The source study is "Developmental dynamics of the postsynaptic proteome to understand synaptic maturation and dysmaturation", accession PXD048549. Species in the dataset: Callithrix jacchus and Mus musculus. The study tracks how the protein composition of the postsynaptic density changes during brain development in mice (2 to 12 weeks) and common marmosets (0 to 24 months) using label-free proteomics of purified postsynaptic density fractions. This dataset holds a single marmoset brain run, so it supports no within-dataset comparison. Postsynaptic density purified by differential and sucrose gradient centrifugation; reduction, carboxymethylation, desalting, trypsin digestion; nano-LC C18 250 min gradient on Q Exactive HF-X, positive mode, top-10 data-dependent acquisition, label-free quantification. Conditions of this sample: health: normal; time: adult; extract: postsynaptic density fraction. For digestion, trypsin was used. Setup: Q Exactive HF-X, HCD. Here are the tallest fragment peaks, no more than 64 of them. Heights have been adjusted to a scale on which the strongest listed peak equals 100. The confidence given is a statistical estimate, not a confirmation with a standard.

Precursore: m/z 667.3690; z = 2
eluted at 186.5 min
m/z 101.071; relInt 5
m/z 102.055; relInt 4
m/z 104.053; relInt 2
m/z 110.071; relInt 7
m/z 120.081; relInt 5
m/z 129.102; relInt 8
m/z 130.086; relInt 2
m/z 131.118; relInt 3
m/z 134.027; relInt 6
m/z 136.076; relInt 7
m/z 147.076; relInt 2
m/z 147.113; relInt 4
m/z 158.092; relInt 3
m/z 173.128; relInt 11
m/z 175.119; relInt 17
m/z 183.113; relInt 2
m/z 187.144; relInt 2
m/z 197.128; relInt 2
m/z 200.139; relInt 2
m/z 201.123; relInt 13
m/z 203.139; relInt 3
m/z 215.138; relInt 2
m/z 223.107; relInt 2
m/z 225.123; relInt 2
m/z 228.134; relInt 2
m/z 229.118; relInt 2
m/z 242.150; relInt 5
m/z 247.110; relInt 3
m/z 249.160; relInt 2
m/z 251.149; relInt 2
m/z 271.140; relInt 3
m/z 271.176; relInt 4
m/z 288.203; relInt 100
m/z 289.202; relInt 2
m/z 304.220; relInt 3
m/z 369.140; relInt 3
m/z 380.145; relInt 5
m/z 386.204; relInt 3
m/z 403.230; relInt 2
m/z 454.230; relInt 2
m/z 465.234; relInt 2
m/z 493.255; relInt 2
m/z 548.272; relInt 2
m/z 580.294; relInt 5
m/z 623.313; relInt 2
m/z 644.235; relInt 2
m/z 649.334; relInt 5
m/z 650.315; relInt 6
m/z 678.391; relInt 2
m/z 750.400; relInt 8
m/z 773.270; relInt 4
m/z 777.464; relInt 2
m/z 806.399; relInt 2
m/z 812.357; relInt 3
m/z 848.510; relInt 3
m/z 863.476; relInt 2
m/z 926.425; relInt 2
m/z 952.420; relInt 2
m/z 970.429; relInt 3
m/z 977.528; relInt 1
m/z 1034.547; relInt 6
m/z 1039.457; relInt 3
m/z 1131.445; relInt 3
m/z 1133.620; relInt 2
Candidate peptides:
#1 SLVGNLGISGTTSK - secure, 99%
Modified residues: none; Monoisotopic mass: 1332.7249 Da; Share of listed intensity explained: 20%; Bonds covered: 7 of 13; Precursor neutral mass: 1332.723 Da; Residues whose order the peaks leave open: S1-L2, G7-I8, S9-S13
Peak labels: 201.123 is b2, 173.128 is a2, 129.102 is y1-H2O, 750.400 is y8, 1034.547 is y11, 580.294 is y6, 147.113 is y1, 130.086 is y1-NH3, 863.476 is y9, 183.113 is b2-H2O, 1133.620 is y12, 454.230 is b5-NH3, 977.528 is y10